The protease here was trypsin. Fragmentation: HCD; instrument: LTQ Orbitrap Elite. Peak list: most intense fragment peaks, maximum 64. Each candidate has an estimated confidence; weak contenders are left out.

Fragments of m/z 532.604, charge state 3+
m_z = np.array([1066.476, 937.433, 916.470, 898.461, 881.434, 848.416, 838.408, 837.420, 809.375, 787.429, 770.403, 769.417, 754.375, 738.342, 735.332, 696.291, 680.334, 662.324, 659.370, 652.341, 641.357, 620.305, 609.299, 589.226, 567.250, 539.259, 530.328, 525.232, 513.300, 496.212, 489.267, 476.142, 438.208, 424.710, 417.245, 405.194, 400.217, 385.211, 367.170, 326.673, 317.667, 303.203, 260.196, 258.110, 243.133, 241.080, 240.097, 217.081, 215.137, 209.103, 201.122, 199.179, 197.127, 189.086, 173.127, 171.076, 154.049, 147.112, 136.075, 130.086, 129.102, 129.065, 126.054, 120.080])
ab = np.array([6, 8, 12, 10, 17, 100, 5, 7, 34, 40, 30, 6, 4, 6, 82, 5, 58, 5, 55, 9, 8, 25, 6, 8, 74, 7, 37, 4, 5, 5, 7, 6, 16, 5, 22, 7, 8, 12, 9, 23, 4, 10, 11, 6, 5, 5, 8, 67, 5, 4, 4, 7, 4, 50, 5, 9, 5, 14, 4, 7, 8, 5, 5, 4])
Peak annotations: y1-H2O+ (129.102) | y1-NH3+ (130.086) | y1+ (147.112) | int AH (209.103) | int EI-CO (215.137) | int EQ-H2O (240.097) | int EI (243.133) | int EQ (258.110) | y3+ (303.203) | b4+ (367.170) | y7-H2O++ (385.211) | y4-NH3+ (400.217) | b8++ (405.194) | y4+ (417.245) | b5+ (438.208) | y5-NH3+ (513.300) | b10-NH3++ (525.232) | y5+ (530.328) | a6+ (539.259) | b6+ (567.250) | y6-H2O+ (641.357) | a7+ (652.341) | y6+ (659.370) | b7-H2O+ (662.324) | b7+ (680.334) | y14-NH3++ (754.375) | y7-H2O+ (769.417) | y7-NH3+ (770.403) | y7+ (787.429) | b8+ (809.375) | y8-H2O+ (898.461) | y8+ (916.470) | b9+ (937.433) | b10+ (1066.476)
Rank 1: ASAHAEIEQELNGVK
Match probability: 99%
Modified residues: none | Intensity explained: 53%